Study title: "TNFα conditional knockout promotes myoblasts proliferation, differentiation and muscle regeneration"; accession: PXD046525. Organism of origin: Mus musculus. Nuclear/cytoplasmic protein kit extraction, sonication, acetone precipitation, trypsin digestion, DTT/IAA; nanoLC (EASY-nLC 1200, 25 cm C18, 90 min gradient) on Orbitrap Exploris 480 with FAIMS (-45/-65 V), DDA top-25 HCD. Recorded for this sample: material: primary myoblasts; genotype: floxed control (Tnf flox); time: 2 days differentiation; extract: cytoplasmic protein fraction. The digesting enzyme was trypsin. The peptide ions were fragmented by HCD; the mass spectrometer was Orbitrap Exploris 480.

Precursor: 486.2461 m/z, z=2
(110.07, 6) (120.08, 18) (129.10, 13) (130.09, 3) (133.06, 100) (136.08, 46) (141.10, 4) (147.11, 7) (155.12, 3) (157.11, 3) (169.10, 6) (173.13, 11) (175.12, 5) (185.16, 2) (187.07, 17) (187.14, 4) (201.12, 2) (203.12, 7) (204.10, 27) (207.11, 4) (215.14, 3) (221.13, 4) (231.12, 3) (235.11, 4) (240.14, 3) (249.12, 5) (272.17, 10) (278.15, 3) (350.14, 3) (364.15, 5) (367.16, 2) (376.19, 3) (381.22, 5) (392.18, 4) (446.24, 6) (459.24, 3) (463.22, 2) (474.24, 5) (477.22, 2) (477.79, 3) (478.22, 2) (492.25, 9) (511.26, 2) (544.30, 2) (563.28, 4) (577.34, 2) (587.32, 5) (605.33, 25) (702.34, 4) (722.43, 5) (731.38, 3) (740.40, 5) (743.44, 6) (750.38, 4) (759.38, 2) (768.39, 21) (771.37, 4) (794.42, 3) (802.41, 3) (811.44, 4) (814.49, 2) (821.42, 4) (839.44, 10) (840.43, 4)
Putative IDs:
- KTFDLYAN 0.95
Mods: none; Monoisotopic mass: 970.4760 Da; Error: +1.7 ppm; Share of listed intensity explained: 68%; Cleavages seen: 4 of 7; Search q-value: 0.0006; Termini: one end was not made by the enzyme; Residues whose order the peaks leave open: K1-D4
Fragment assignments:
y1	133.06
y2	204.10
y3	367.16
b4	492.25
b5	605.33
b6	768.39
b7	839.44
y2-NH3	187.07
y3-NH3	350.14
y4-NH3	463.22
b4-H2O	474.24
b5-H2O	587.32
b6-H2O	750.38
b6-NH3^2+	376.19
b7-H2O	821.42
a5	577.34
a6	740.40
a7	811.44
internal YA-CO	207.11
internal TF-CO	221.13
internal YA	235.11
internal TF	249.12
internal TFD	364.15
internal DLY	392.18
F immonium	120.08
Y immonium	136.08